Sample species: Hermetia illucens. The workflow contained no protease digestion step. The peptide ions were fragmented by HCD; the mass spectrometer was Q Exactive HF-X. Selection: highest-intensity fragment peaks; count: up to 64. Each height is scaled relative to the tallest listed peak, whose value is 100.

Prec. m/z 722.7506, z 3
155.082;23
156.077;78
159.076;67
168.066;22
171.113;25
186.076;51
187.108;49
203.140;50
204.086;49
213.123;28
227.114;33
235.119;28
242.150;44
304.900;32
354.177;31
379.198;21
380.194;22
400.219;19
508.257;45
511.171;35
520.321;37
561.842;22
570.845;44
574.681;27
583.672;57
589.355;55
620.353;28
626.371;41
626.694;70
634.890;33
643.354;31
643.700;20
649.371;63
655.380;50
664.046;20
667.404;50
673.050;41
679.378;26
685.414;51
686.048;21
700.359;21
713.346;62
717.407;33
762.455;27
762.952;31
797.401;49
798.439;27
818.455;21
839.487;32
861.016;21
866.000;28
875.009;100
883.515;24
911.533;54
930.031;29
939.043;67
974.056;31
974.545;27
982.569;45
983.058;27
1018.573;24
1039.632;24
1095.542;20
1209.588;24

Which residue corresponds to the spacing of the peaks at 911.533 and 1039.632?
A difference of 128.099 is observed; it matches lysine (K), residue mass 128.095.

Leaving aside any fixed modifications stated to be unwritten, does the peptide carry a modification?
No.

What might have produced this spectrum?
IKLRATGGNKTKTPGPGAQSAL
Confidence in the match: confident
Alternative assignments: none

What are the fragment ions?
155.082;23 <?>
156.077;78 <?>
159.076;67 <?>
168.066;22 <?>
171.113;25 <?>
186.076;51 <?>
187.108;49 <?>
203.140;50 <y2>
204.086;49 <?>
213.123;28 <?>
227.114;33 <?>
235.119;28 <?>
242.150;44 <?>
304.900;32 <?>
354.177;31 <PGAQ internal>
379.198;21 <?>
380.194;22 <PGPGA internal>
400.219;19 <y4-H2O>
508.257;45 <?>
511.171;35 <?>
520.321;37 <b10 2+>
561.842;22 <b11-H2O 2+>
570.845;44 <b11 2+>
574.681;27 <?>
583.672;57 <?>
589.355;55 <?>
620.353;28 <?>
626.371;41 <b12-NH3 2+>
626.694;70 <?>
634.890;33 <b12 2+>
643.354;31 <?>
643.700;20 <?>
649.371;63 <?>
655.380;50 <?>
664.046;20 <?>
667.404;50 <?>
673.050;41 <?>
679.378;26 <?>
685.414;51 <b13 2+>
686.048;21 <?>
700.359;21 <y8>
713.346;62 <?>
717.407;33 <?>
762.455;27 <b15 2+>
762.952;31 <b15 2+ iso1>
797.401;49 <y9>
798.439;27 <?>
818.455;21 <?>
839.487;32 <b17 2+>
861.016;21 <?>
866.000;28 <b18-H2O 2+>
875.009;100 <b18 2+>
883.515;24 <?>
911.533;54 <b9>
930.031;29 <b19-H2O 2+>
939.043;67 <b19 2+>
974.056;31 <?>
974.545;27 <?>
982.569;45 <?>
983.058;27 <?>
1018.573;24 <y21-NH3 2+>
1039.632;24 <b10>
1095.542;20 <?>
1209.588;24 <?>

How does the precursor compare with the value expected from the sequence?
A theoretical m/z of 722.7500 puts the error at +0.9 ppm.

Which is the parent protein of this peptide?
40S ribosomal protein S14 (HERILL_LOCUS12963, A0A7R8YYU0), residues 95 to 116.

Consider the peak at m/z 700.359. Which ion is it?
Peak m/z 700.359 -> y8: the last 8 residues (GPGAQSAL), charge 1+.

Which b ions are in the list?
b9, b10, b11, b12, b13, b15, b17, b18 and b19.